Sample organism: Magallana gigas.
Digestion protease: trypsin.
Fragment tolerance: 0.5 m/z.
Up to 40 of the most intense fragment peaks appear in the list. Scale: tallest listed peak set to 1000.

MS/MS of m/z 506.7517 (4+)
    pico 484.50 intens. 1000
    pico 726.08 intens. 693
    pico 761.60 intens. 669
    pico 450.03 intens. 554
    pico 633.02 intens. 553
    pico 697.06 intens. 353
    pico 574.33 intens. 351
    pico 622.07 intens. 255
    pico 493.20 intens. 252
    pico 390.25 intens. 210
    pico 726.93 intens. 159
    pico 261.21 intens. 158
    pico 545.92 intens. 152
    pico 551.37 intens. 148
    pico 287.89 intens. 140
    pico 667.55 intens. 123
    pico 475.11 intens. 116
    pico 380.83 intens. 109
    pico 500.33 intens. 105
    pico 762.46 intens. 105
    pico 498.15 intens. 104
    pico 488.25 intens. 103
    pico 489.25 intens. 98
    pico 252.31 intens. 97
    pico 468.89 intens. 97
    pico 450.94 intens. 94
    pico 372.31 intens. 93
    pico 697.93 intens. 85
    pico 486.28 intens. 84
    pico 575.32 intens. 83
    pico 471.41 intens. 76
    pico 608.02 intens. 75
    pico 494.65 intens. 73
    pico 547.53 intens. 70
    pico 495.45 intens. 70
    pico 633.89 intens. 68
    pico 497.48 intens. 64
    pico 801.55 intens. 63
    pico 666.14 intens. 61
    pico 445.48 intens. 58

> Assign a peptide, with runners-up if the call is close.
SRDEWDKLAYWAIENK (very strong)

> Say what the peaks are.
484.50 b11(3+) | 726.08 b11(2+) | 761.60 b12(2+) | 633.02 b10(2+) | 574.33 y5 | 390.25 y3 | 261.21 y2 | 551.37 b9(2+) | 287.89 y5(2+) | 380.83 y6(2+) | 498.15 y8(2+) | 488.25 b4 | 252.31 y4(2+) | 372.31 y3-H2O | 486.28 y4-NH3 | 575.32 y5 isotope